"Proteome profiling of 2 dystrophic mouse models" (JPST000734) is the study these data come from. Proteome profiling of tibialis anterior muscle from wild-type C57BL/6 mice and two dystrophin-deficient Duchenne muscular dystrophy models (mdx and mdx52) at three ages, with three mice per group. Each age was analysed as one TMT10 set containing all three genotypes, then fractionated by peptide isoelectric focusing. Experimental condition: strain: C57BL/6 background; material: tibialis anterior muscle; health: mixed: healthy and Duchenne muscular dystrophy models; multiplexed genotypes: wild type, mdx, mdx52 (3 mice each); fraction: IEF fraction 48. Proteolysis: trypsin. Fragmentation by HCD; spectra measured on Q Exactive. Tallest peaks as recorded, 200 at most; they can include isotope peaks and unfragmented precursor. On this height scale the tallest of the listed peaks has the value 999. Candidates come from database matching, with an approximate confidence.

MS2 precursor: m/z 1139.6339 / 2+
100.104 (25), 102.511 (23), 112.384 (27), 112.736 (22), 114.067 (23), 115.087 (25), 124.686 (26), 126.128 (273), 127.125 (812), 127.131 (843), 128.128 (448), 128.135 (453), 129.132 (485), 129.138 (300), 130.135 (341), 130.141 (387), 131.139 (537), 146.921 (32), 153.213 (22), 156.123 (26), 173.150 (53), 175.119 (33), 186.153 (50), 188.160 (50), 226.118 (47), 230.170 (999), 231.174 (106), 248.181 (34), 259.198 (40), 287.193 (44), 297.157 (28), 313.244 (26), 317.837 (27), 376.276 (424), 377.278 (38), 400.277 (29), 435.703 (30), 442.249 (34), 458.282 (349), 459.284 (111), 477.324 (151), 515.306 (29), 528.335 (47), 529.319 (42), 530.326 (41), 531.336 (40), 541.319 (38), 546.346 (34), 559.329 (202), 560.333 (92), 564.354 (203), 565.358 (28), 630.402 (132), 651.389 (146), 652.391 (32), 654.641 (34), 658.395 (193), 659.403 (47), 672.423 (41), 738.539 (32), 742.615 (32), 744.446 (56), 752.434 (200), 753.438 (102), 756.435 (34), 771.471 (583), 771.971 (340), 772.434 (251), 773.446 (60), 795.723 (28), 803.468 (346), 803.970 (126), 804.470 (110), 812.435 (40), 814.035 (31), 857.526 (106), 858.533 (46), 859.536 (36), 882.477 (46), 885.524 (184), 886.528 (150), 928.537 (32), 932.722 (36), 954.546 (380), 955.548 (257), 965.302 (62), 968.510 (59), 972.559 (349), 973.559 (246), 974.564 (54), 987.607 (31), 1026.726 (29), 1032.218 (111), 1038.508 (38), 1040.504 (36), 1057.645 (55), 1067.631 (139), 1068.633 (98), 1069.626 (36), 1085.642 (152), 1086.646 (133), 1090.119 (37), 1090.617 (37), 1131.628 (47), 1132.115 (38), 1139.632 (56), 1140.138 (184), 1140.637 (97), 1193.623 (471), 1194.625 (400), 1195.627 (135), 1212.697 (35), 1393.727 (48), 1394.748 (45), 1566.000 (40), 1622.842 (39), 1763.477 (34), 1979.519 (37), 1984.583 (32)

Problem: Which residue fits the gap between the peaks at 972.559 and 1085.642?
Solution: That is a gap of 113.083, so it matches leucine or isoleucine (L/I) (residue mass 113.084).

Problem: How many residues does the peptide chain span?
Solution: 16 amino acid residues.

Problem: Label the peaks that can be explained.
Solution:
126.128: tag reporter
127.125: tag reporter
127.131: tag reporter
128.128: tag reporter
128.135: tag reporter
129.132: tag reporter
129.138: tag reporter
130.135: tag reporter
130.141: tag reporter
131.139: tag reporter
226.118: internal PQ
230.170: cleaved tag
231.174: cleaved tag+i
376.276: y1
377.278: y1+i
458.282: b1
459.284: b1+i
477.324: y2
541.319: b2-H2O
546.346: y3-H2O
559.329: b2
560.333: b2+i
564.354: y3
565.358: y3+i
630.402: a3
651.389: y4
652.391: y4+i
658.395: b3
659.403: b3+i
744.446: a4
752.434: y5
753.438: y5+i
772.434: b4
857.526: a5
858.533: a5+i
859.536: a5+2i
885.524: b5
886.528: b5+i
954.546: b6-H2O
955.548: b6-H2O+i
968.510: y7
972.559: b6
973.559: b6+i
974.564: b6+2i
1057.645: a7
1067.631: b7-H2O
1068.633: b7-H2O+i
1085.642: b7
1086.646: b7+i
1139.632: p^2
1193.623: y9
1194.625: y9+i
1195.627: y9+2i
1393.727: y11

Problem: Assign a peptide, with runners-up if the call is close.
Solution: [+229.1629]-K[+100.0160]TVNLSIPQSETSSTK[+229.1629] (confidence 0.90)

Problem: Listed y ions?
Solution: y1, y2, y3, y4, y5, y7, y9 and y11.